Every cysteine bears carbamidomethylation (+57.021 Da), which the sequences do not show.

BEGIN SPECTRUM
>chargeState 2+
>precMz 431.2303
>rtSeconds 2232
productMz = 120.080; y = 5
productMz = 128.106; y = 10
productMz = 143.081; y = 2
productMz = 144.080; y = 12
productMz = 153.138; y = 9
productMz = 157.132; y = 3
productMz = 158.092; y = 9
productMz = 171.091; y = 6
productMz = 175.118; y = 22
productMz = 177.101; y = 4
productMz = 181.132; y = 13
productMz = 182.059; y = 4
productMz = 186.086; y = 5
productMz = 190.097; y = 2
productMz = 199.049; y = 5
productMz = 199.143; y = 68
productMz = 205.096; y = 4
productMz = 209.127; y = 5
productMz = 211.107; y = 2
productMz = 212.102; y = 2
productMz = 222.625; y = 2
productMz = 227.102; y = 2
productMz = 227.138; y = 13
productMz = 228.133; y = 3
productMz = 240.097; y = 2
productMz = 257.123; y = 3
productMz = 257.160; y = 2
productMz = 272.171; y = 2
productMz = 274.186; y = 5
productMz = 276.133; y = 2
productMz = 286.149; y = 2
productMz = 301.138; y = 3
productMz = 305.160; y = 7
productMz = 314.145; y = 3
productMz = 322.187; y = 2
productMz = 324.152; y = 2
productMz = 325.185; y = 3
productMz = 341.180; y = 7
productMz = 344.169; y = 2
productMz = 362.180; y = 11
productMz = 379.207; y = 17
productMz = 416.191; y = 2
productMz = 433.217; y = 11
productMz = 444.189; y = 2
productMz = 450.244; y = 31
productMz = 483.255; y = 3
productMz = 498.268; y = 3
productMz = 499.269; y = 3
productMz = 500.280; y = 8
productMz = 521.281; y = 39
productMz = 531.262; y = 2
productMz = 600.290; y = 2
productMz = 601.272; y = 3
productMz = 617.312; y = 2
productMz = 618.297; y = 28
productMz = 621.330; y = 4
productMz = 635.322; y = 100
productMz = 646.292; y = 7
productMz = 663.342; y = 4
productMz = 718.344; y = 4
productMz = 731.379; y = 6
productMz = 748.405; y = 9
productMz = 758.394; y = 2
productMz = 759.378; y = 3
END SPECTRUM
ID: (+42.01)-ALNAAGFR (0.85)
Chemical formula: C38H60N12O11; Calculated mass: 860.4505 Da; Error: -5.1 ppm; Share of listed intensity explained: 75%
Annotation:
ion	m/z
y1	175.12
y2	322.19
y3	379.21
y4	450.24
y5	521.28
y6	635.32
y7	748.41
b2	227.14
b3	341.18
b5	483.26
y1-NH3	158.09
y2-NH3	305.16
y3-NH3	362.18
y4-NH3	433.22
y6-NH3	618.30
y7-NH3	731.38
b2-H2O	209.13
b3-NH3	324.15
a2	199.14
int(AA)	143.08
int(GF-CO)	177.10
int(NA)	186.09
int(GF)	205.10
int(LN)	228.13
int(NAA)	257.12
int(AGF)	276.13
int(NAAG)	314.15
imm(F)	120.08

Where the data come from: The digestion used trypsin. Instrument: Orbitrap Fusion Lumos, HCD.